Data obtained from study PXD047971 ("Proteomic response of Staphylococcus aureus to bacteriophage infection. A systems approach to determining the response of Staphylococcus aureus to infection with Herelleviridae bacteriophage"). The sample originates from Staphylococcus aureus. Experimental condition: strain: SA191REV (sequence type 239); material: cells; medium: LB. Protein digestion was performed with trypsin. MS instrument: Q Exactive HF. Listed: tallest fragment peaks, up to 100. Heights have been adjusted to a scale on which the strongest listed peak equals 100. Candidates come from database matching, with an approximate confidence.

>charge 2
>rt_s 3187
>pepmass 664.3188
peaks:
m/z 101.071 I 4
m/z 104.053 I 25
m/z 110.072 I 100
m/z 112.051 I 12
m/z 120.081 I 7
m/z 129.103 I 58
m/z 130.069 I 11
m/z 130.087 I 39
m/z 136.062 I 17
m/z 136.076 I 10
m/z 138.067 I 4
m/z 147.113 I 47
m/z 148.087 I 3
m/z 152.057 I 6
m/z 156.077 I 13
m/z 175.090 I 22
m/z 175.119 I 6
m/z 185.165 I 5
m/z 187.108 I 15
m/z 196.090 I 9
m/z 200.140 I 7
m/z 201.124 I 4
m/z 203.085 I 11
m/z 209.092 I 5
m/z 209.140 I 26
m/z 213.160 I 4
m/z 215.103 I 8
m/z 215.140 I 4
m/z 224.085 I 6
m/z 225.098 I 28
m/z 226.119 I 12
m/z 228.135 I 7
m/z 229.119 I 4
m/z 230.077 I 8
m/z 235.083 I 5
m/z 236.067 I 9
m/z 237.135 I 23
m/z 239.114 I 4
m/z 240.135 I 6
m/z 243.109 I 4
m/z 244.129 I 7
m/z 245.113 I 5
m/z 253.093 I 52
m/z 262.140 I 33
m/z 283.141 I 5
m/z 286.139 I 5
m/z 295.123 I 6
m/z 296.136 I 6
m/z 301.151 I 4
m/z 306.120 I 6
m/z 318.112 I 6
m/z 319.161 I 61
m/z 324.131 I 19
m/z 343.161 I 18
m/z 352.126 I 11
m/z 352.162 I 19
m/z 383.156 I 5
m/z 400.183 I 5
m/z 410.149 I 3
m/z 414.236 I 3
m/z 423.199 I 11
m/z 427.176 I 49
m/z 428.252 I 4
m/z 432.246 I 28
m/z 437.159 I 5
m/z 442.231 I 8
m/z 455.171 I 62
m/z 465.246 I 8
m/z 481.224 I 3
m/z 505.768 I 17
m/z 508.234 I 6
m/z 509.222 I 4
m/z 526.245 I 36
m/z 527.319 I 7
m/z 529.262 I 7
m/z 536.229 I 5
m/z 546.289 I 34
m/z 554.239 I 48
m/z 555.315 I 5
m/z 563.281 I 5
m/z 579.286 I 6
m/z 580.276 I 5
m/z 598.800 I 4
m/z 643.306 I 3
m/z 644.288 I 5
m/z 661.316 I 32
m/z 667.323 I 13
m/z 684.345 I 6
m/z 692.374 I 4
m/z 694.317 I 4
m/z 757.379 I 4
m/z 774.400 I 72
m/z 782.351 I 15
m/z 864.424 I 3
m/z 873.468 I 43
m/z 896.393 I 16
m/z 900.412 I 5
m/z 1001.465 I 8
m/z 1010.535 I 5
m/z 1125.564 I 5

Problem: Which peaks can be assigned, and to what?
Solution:
m/z 147.113: y1
m/z 262.140: y2
m/z 319.161: y3
m/z 432.246: y4
m/z 546.289: y5
m/z 661.316: y6
m/z 774.400: y7
m/z 873.468: y8
m/z 1010.535: y9
m/z 505.768: y9 2+
m/z 1125.564: y10
m/z 563.281: y10 2+
m/z 598.800: y11 2+
m/z 203.085: b2
m/z 318.112: b3
m/z 455.171: b4
m/z 554.239: b5
m/z 667.323: b6
m/z 782.351: b7
m/z 896.393: b8
m/z 129.103: y1-H2O
m/z 130.087: y1-NH3
m/z 244.129: y2-H2O
m/z 245.113: y2-NH3
m/z 301.151: y3-H2O
m/z 414.236: y4-H2O
m/z 529.262: y5-NH3
m/z 643.306: y6-H2O
m/z 644.288: y6-NH3
m/z 757.379: y7-NH3
m/z 437.159: b4-H2O
m/z 536.229: b5-H2O
m/z 175.090: a2
m/z 427.176: a4
m/z 526.245: a5
m/z 185.165: internal VI-CO
m/z 200.140: internal NL-CO
m/z 201.124: internal ID-CO
m/z 209.140: internal HV-CO
m/z 213.160: internal VI
m/z 225.098: internal DH-CO
m/z 228.135: internal NL
m/z 229.119: internal ID
m/z 230.077: internal DN
m/z 237.135: internal HV
m/z 253.093: internal DH
m/z 286.139: internal LGD
m/z 324.131: internal ADH
m/z 343.161: internal IDN
m/z 352.162: internal DHV
m/z 400.183: internal DNLG
m/z 423.199: internal ADHV
m/z 442.231: internal VIDN
m/z 465.246: internal DHVI
m/z 104.053: imm M
m/z 110.072: imm H

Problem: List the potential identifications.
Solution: MADHVIDNLGDK
ID confidence: very high, 99%

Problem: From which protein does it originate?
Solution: Dephospho-CoA kinase (coaE, P63830), residues 170 to 181.

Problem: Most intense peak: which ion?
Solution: The peak at m/z 110.072 is the ion imm H, which here means the immonium ion of histidine.